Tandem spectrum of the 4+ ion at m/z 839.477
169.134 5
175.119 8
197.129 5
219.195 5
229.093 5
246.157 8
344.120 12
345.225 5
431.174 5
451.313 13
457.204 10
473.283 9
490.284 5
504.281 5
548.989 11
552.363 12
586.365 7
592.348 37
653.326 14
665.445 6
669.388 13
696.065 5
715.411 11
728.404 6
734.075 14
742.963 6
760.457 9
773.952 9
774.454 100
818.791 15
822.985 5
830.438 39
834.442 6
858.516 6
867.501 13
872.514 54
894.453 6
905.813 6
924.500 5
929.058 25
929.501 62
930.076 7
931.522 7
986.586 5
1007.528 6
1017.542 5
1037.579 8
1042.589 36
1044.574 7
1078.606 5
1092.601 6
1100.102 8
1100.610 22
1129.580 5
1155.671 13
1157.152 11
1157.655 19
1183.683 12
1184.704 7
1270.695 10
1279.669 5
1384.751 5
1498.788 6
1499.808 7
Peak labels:
| m/z | ion |
|---|---|
| 175.119 | y1 |
| 246.157 | y2 |
| 345.225 | y3 |
| 473.283 | y4 |
| 586.365 | y5 |
| 715.411 | y6 |
| 830.438 | y7 |
| 929.501 | y8 |
| 1042.589 | y9 |
| 1155.671 | y10 |
| 1270.695 | y11 |
| 1384.751 | y12 |
| 1498.788 | y13 |
| 1183.683 | b5 |
| 592.348 | b5(2+) |
| 669.388 | b7(2+) |
| 774.454 | b9(2+) |
| 822.985 | b10(2+) |
| 872.514 | b11(2+) |
| 929.058 | b12(2+) |
| 1100.610 | b15(2+) |
| 1157.152 | b16(2+) |
| 169.134 | internal VP-CO |
| 197.129 | internal VP |
| 229.093 | internal NN |
| 344.120 | internal NND |
| 457.204 | internal INND |
| 653.326 | internal PVINND |
| 1157.655 | b16(2+) iso1 |
Match: (+304.21)-AK(+304.21)M(+15.99)EVPGPLPVINNDLIVDELQVAR
Confidence in the match: 0.99
Lower-ranked matches: nothing close
Species: Phaeodactylum tricornutum | Residues the ladder does not order: A1-V5, P6-G7, P8-L9

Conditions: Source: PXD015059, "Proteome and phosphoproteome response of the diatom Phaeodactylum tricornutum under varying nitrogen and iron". Species of origin: Phaeodactylum tricornutum. Trypsin digestion, iTRAQ 8-plex labelling, fractionation, IMAC phosphopeptide enrichment for phospho runs, LC-MS/MS on LTQ Orbitrap Velos or Velos Pro. The sample: material: cells. The proteins underwent trypsin digestion. Acquired on LTQ Orbitrap Velos.